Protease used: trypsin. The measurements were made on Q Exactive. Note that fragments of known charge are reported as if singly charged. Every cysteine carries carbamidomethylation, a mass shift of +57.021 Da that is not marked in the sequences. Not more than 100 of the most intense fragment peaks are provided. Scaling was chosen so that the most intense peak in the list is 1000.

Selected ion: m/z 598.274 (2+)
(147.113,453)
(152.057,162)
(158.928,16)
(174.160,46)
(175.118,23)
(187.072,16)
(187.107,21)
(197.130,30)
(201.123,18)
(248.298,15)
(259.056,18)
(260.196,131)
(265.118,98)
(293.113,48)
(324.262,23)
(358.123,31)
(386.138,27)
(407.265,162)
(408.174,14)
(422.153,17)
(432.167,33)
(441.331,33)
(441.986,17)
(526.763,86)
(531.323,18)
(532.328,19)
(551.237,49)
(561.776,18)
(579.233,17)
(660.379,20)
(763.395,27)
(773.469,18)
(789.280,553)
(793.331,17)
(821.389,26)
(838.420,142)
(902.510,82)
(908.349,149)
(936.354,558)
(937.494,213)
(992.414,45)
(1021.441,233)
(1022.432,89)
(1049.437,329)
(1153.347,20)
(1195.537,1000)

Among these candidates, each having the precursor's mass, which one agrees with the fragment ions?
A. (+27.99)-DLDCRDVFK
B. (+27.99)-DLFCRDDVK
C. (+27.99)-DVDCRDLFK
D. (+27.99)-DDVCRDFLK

D. For the b and y ions, the match counts are 3 for A, 3 for B, 7 for C and 11 for D.

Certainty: 90%
Labelled peaks: {"prec": 1195.537, "b7": 936.354, "b6": 789.280, "y1": 147.113, "b8": 1049.437, "a8": 1021.441, "y7": 937.494, "y3": 407.265, "a7": 908.349, "y6": 838.420, "y2": 260.196, "y8++": 526.763, "internal CRD": 432.167, "b3": 358.123, "b6-H2O++": 386.138, "y6-NH3": 821.389, "y5-H2O": 660.379, "b2": 259.056, "internal CRDF": 579.233}